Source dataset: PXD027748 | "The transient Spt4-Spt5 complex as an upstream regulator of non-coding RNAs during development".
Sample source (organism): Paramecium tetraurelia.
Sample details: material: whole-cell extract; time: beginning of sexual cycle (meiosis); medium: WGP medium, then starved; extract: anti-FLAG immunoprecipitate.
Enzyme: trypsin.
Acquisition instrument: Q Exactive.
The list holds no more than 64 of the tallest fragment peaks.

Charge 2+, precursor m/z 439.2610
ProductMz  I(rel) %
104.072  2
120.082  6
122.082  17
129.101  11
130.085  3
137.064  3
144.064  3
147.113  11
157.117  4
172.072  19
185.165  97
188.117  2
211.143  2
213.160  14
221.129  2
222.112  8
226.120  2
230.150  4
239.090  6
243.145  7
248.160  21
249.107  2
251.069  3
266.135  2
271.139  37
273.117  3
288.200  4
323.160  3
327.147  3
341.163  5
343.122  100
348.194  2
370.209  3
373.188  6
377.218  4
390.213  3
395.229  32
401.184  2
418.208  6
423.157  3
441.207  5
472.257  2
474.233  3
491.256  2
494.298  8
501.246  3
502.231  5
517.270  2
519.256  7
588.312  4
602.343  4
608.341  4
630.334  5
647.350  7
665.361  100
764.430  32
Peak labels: {"147.113": "y_1 +K", "248.160": "y_2 +T", "395.229": "y_3 +F", "494.298": "y_4 +V", "608.341": "y_5 +N", "665.361": "y_6 +G", "764.430": "y_7 +V", "213.160": "b_2 +LV", "129.101": "y_1-H2O", "130.085": "y_1-NH3", "230.150": "y_2-H2O", "377.218": "y_3-H2O", "647.350": "y_6-H2O", "185.165": "a_2", "172.072": "internal GN", "271.139": "internal VGN", "348.194": "internal VFT", "370.209": "internal VGNV", "418.208": "internal GNVF", "120.082": "Imm-F"}
Ranked matches: {"LVGNVFTK": "99%"}
Chemical formula: C41H68N10O11; Calculated mass: 876.5069 Da; Mass error: +0.6 ppm; Bond coverage: 7 of 7; Stretches of unproven order: none